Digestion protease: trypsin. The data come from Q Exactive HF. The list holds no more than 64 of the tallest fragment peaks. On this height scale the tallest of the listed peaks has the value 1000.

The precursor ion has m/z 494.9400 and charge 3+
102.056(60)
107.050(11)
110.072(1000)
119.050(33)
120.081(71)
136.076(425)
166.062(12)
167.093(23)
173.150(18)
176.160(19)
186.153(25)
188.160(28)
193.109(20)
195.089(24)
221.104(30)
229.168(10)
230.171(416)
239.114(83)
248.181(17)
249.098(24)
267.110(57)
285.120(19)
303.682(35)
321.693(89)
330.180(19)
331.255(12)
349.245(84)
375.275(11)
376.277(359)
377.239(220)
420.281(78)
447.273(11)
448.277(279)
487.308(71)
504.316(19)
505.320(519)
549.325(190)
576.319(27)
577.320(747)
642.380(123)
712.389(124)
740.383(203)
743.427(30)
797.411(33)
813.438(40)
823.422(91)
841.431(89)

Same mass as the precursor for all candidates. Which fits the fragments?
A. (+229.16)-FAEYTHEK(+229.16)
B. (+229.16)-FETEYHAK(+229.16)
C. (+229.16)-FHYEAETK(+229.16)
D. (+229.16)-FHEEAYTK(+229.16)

Answer: A

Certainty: 0.99
Fragment annotation:
mz,ion
376.277,y1
505.320,y2
642.380,y3
321.693,y3^2+
743.427,y4
377.239,b1
448.277,b2
577.320,b3
740.383,b4
841.431,b5
487.308,y2-H2O
823.422,b5-H2O
349.245,a1
420.281,a2
549.325,a3
712.389,a4
813.438,a5
221.104,int. TH-H2O
239.114,int. TH
249.098,int. HE-H2O
267.110,int. HE
102.056,imm(E)
110.072,imm(H)
120.081,imm(F)
136.076,imm(Y)
230.171,intact tag